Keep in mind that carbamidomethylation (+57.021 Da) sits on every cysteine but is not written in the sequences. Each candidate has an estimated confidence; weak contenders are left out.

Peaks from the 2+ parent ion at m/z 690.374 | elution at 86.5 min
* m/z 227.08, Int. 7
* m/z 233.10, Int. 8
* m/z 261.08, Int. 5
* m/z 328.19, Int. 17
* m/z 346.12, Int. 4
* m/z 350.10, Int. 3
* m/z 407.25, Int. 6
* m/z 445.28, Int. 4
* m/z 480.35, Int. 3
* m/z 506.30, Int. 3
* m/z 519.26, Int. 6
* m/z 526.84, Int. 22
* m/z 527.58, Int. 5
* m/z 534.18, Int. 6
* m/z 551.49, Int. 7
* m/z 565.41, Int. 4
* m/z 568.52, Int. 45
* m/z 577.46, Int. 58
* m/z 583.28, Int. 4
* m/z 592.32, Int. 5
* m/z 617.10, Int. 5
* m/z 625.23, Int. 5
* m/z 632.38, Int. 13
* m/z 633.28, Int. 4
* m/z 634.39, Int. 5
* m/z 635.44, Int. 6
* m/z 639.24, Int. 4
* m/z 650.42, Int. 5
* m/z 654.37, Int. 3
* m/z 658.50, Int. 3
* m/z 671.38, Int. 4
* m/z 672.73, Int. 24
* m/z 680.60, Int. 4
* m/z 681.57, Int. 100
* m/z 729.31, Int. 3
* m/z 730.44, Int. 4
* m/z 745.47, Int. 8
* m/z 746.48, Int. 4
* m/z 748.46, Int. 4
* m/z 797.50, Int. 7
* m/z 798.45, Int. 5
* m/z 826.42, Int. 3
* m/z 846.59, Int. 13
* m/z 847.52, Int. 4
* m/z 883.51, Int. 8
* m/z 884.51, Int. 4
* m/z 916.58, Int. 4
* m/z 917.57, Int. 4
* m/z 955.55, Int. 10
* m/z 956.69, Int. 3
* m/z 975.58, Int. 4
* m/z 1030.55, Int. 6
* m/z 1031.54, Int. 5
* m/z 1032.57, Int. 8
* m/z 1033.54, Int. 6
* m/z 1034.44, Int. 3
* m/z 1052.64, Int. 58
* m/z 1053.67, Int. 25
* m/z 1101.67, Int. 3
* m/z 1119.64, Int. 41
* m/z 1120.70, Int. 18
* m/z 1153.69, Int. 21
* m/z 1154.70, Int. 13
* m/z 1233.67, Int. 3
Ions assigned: 519.26 is y5; 632.38 is y6; 745.47 is y7; 846.59 is y8; 975.58 is y9; 1032.57 is y10; 1119.64 is y11; 261.08 is b2; 534.18 is b5; 635.44 is b6; 748.46 is b7; 1233.67 is b12; 1101.67 is y11-H2O; 730.44 is b7-H2O; 233.10 is a2; 506.30 is a5; 681.57 is precursor-H2O++; 633.28 is y6 isotope; 746.48 is y7 isotope; 847.52 is y8 isotope; 1033.54 is y10 isotope; 1120.70 is y11 isotope
Candidate peptides: {"FLSGETILDAVSK": "99%"}
Matched intensity: 38%
Backbone bonds with an ion: 8 of 12
Source protein: L-serine dehydratase (HNR31_000800, A0A7W0BXX5)
Residues: 83-95
Neutral mass: 1378.733 Da

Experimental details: Sample from Thermaerobacillus caldiproteolyticus. Conditions of this sample: strain: 1A02591; material: culture supernatant (secretome); medium: casein medium (0.3% casein, 0.2% yeast extract, artificial seawater, pH 7.5); time: 12 h growth at 55°C; extract: TCA/acetone precipitated proteins, trypsin digest; genome: JAEILW000000000. Protein digestion was performed with trypsin. Run on LTQ Orbitrap Elite, fragmented with CID. Low-resolution MS/MS; allow 0.5 m/z on fragment masses.